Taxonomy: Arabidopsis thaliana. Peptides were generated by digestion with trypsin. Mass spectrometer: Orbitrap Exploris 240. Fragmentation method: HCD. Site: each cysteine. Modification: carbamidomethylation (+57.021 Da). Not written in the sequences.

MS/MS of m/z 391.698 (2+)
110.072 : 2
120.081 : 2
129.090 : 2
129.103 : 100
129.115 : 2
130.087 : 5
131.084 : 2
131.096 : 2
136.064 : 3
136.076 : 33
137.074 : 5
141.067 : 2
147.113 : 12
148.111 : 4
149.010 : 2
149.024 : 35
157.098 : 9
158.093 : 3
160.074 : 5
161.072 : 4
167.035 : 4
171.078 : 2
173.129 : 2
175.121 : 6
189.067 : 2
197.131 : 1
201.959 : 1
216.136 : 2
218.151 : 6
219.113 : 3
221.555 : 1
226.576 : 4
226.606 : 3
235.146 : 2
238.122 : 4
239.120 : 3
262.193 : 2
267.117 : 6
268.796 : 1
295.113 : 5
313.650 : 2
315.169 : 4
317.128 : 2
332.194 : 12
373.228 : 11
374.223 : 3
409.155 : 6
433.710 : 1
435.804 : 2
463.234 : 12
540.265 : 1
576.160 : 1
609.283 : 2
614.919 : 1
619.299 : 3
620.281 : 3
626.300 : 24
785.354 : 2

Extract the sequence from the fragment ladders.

Precursor record: m/z 391.698 | charge 2+ | neutral mass 781.381 Da.

For the y series, read from the C-terminus and start from water plus a proton (19.018):
y1 147.113: +128.095 = K
y2 218.151: +71.038 = A
y3 332.194: +114.043 = N
y4 463.234: +131.040 = M
y5 626.300: +163.066 = Y
Beyond the last y ion, up to the whole peptide (MH+): 156.09 = maybe R, or G + V; order not shown

The steps fix [156.09 Da]YMNAK, where a mass stands for residues that they leave open.

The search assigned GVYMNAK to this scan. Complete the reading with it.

Gap 156.09 -> GV (156.090)
Calculated mass 781.379 Da; observed 781.381 Da.

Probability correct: 95%
Explained peaks: 147.113 = y1, 218.151 = y2, 332.194 = y3, 463.234 = y4, 626.300 = y5, 313.650 = y5 2+, 157.098 = b2, 130.087 = y1-NH3, 315.169 = y3-NH3, 129.103 = a2, 267.117 = int YM-CO, 295.113 = int YM, 317.128 = int MNA, 409.155 = int YMN, 136.076 = Imm-Y